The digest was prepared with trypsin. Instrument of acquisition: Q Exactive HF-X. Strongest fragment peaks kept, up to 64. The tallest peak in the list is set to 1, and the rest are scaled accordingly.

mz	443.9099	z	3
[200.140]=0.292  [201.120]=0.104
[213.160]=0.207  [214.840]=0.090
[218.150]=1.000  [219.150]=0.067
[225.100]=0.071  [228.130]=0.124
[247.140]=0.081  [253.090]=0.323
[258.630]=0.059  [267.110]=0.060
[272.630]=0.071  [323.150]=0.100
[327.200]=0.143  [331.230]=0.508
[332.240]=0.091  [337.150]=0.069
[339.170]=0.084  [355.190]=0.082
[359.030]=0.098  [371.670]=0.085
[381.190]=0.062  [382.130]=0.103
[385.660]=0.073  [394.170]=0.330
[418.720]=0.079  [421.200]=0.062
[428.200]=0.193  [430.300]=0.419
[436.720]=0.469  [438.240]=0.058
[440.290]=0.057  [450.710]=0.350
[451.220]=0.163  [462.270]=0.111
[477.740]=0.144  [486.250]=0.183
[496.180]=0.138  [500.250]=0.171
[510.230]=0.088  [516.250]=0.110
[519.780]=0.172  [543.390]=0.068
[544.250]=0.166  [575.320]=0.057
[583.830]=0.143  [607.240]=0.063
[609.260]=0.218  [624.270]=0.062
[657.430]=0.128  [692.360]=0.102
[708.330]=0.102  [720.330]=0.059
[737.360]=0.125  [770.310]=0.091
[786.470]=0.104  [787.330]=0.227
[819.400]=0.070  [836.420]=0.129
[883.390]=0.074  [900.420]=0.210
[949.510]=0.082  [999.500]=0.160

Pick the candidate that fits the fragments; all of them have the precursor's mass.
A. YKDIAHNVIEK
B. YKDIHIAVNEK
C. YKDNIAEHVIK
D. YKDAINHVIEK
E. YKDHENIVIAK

Answer: E (YKDHENIVIAK).

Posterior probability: 99%
Fragment ions:
y2	218.150
y3	331.230
y4	430.300
b7++	450.710
b6++	394.170
y2-H2O	200.140
b6	787.330
b7	900.420
int. IV	213.160
y9++	519.780
b8++	500.250
b4	544.250
b8	999.500
y10++	583.830
int. NIV	327.200
int. DHEN	496.180
y6	657.430
y8++	462.270
y7	786.470
y2-NH3	201.120
b6-NH3	770.310
int. KDHE	510.230
b7-NH3	883.390
b6-NH3++	385.660
b4++	272.630
b5++	337.150
y5	543.390
int. KDH	381.190
int. HE	267.110
parent-NH3+++	438.240
y10-NH3++	575.320